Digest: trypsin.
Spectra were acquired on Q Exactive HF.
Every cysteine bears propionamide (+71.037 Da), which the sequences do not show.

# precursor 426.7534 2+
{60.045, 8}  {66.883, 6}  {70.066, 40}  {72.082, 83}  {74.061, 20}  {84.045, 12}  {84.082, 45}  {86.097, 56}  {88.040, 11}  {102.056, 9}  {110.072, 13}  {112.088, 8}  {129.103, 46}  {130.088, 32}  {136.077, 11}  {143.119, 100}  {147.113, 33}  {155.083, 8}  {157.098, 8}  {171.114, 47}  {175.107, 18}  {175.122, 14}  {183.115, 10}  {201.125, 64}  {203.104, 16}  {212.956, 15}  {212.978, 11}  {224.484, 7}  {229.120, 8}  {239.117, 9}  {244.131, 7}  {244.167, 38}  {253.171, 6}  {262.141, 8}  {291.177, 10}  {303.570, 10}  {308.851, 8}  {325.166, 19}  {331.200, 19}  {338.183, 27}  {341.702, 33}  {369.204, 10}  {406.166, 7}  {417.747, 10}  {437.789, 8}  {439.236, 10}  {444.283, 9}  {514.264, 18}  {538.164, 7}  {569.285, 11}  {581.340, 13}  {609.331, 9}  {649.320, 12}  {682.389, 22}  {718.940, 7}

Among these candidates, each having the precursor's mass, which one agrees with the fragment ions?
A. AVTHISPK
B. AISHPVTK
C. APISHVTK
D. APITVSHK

A fits best. b and y ions matched: 10 for A, 4 for B, 1 for C and 1 for D.

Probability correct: 0.90
Annotation: 60.045 is imm(S); 70.066 is imm(P); 72.082 is imm(V); 74.061 is imm(T); 84.082 is imm(K-NH3); 86.097 is imm(L/I); 110.072 is imm(H); 129.103 is y1-H2O; 130.088 is y1-NH3; 143.119 is a2; 147.113 is y1; 171.114 is b2; 183.115 is int(VT-H2O); 201.125 is int(VT); 239.117 is int(TH); 244.167 is y2; 291.177 is y5 2+; 331.200 is y3; 338.183 is int(VTH); 341.702 is y6 2+; 417.747 is precursor-H2O 2+; 444.283 is y4; 581.340 is y5; 609.331 is b6; 682.389 is y6